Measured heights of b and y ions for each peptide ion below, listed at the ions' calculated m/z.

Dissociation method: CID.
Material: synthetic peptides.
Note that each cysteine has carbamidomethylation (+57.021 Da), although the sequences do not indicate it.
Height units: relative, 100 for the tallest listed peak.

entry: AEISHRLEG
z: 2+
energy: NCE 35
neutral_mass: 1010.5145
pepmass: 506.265
x: [201.087,205.082,306.167,314.171,318.166,347.685,349.683,401.203,404.227,406.225,468.749,470.746,474.267,538.262,611.326,694.363,698.358,807.447,811.442]
relInt: [32,2,11,6,4,5,12,7,15,100,94,14,29,5,33,9,78,7,27]
assignment: ["b2","y2","y5 2+","b3","y3","b6 2+","y6 2+","b4","b7 2+","y7 2+","b8 2+","y8 2+","y4","b5","y5","b6","y6","b7","y7"]

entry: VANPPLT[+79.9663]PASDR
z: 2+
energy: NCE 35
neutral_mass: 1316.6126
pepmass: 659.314
x: [285.156,377.178,382.208,468.713,517.239,545.268,574.261,592.345,609.779,726.282,773.359,936.419,1033.471,1143.508]
relInt: [7,1,2,7,100,12,30,4,29,3,1,8,29,1]
assignment: ["b3","y3","b4","y8 2+","y9 2+","y5","y10 2+","b6","y11 2+","y6","b7","y8","y9","b11"]

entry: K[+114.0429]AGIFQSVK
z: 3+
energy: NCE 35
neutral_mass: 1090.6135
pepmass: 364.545
x: [147.113,157.595,167.110,186.106,231.140,246.181,304.674,314.182,316.182,333.213,371.204,380.211,389.727,423.727,425.245,461.272,473.261,484.288,608.340,631.356,778.446]
relInt: [7,3,2,2,8,4,74,14,27,100,35,35,12,5,8,49,7,44,60,8,1]
assignment: ["y1","b2 2+","y3 2+","b3 2+","y4 2+","y2","y5 2+","b2","b5 2+","y3","b3","b6 2+","y7 2+","b7 2+","y8 2+","y4","b8 2+","b4","y5","b5","y7"]

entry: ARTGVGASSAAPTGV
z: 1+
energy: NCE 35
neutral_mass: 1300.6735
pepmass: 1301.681
x: [373.208,386.215,444.245,485.283,515.282,542.305,613.342,689.346,700.374,760.384,787.406,858.443,916.473,929.480,973.495,1026.533,1074.543,1127.580,1184.602,1230.644]
relInt: [11,1,7,8,15,8,15,2,15,2,25,45,3,100,8,5,12,20,99,11]
assignment: ["y4","b4","y5","b5","y6","b6","b7","y8","b8","y9","b9","b10","y11","b11","y12","b12","y13","b13","b14","y14"]

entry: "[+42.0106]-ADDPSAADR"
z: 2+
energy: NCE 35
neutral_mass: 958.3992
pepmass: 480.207
x: [175.119,229.082,260.130,290.146,308.656,344.109,361.183,366.170,423.683,432.220,441.162,519.252,528.194,599.231,616.305,670.268,731.332,785.295,846.359]
relInt: [14,11,2,16,55,38,21,22,66,10,23,19,6,16,100,22,16,9,9]
assignment: ["y1","b2","y5 2+","y2","y6 2+","b3","y3","y7 2+","y8 2+","y4","b4","y5","b5","b6","y6","b7","y7","b8","y8"]

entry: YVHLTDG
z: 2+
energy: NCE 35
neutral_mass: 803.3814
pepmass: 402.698
x: [191.066,263.139,292.114,307.668,365.182,513.282,542.257,614.330,729.357]
relInt: [29,5,10,5,100,10,14,43,14]
assignment: ["y2","b2","y3","b5 2+","b6 2+","b4","y5","b5","b6"]

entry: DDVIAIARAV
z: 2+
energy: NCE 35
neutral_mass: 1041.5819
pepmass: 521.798
x: [189.123,231.061,265.176,330.130,345.224,357.237,406.771,416.262,427.740,443.214,463.259,514.251,529.346,600.383,627.335,698.372,713.467,812.535,854.473,925.510,927.562]
relInt: [17,3,3,41,35,87,8,79,33,52,64,18,51,100,51,30,43,7,63,46,2]
assignment: ["y2","b2","y5 2+","b3","y3","y7 2+","y8 2+","y4","b8 2+","b4","b9 2+","b5","y5","y6","b6","b7","y7","y8","b8","b9","y9"]

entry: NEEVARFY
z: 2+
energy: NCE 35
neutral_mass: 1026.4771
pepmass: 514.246
x: [182.081,244.093,328.182,329.150,350.175,373.135,392.703,423.709,457.224,472.204,485.251,543.241,556.288,655.356,699.342,784.399,846.410]
relInt: [16,63,2,43,13,64,4,9,17,69,37,8,100,69,67,86,48]
assignment: ["y1","b2","y5 2+","y2","b6 2+","b3","y6 2+","b7 2+","y7 2+","b4","y3","b5","y4","y5","b6","y6","b7"]

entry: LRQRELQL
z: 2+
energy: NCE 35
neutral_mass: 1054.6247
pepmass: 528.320
x: [270.192,277.680,342.201,398.251,462.772,471.778,554.352,658.388,786.447]
relInt: [2,2,9,5,12,100,1,1,5]
assignment: ["b2","b4 2+","b5 2+","b3","b7 2+","y7 2+","b4","y5","y6"]

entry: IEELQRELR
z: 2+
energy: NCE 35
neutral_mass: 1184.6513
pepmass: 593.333
x: [175.119,243.134,288.203,372.177,407.748,417.246,449.735,472.270,485.261,506.277,536.791,573.347,701.405,769.420,898.463,943.532,1011.547]
relInt: [7,11,28,7,35,7,2,100,3,1,6,4,2,9,38,2,26]
assignment: ["y1","b2","y2","b3","y6 2+","y3","b7 2+","y7 2+","b4","b8 2+","y8 2+","y4","y5","b6","b7","y7","b8"]

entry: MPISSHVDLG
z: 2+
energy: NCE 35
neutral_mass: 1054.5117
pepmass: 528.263
x: [189.123,229.101,304.150,314.158,342.185,357.674,376.692,403.219,414.217,429.217,434.205,462.743,490.747,516.249,540.278,627.310,653.308,714.342,752.376,827.426,867.403,924.479]
relInt: [7,10,3,1,20,4,4,2,12,2,40,100,72,3,3,3,9,21,18,16,18,28]
assignment: ["y2","b2","y3","y6 2+","b3","y7 2+","b7 2+","y4","y8 2+","b4","b8 2+","y9 2+","b9 2+","b5","y5","y6","b6","y7","b7","y8","b8","y9"]

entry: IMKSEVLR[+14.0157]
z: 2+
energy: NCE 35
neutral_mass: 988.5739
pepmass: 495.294
x: [189.135,245.132,302.219,373.227,401.287,438.752,460.259,530.330,589.301,617.362,688.370,745.457,801.454,876.497]
relInt: [5,8,4,100,8,39,6,15,3,82,3,60,6,6]
assignment: ["y1","b2","y2","b3","y3","y7 2+","b4","y4","b5","y5","b6","y6","b7","y7"]